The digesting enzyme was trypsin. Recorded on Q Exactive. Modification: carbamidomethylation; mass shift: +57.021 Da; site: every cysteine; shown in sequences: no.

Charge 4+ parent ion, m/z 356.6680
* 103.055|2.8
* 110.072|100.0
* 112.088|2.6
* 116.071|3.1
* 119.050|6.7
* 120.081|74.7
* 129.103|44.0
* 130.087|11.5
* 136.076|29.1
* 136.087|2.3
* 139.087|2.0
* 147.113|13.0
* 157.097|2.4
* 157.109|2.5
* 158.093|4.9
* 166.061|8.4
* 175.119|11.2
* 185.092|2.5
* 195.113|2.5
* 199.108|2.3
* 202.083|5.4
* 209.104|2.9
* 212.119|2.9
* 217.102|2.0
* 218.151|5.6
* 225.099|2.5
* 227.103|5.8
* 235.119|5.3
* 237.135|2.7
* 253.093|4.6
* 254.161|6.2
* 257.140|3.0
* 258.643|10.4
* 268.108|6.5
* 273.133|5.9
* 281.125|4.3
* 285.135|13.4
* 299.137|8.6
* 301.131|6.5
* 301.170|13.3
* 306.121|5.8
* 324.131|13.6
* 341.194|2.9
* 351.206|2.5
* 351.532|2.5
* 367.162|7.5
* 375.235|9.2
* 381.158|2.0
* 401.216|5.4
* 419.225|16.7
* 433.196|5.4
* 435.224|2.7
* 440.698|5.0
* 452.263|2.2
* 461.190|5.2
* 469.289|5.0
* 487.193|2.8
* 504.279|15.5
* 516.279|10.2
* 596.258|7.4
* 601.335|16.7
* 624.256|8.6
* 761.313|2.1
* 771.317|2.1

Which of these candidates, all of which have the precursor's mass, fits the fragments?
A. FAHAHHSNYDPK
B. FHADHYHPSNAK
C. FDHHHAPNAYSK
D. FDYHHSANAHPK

It's B: FHADHYHPSNAK. The counts of b and y ions that match are 1 for A, 7 for B, 2 for C and 2 for D.

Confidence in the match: 99%
Annotated peaks: 110.072 Imm-H; 120.081 Imm-F; 129.103 y1-H2O; 130.087 y1-NH3; 136.076 Imm-Y; 147.113 y1; 157.097 internal PS-CO; 185.092 internal PS; 202.083 internal SN; 209.104 internal HA; 218.151 y2; 225.099 internal DH-CO; 235.119 internal HP; 253.093 internal DH; 257.140 a2; 258.643 y5 2+; 273.133 internal HY-CO; 281.125 internal PSN-H2O; 285.135 b2; 299.137 internal PSN; 301.131 internal HY; 324.131 internal HAD; 401.216 y4-H2O; 419.225 y4; 461.190 internal HADH; 487.193 internal ADHY; 516.279 y5; 771.317 b6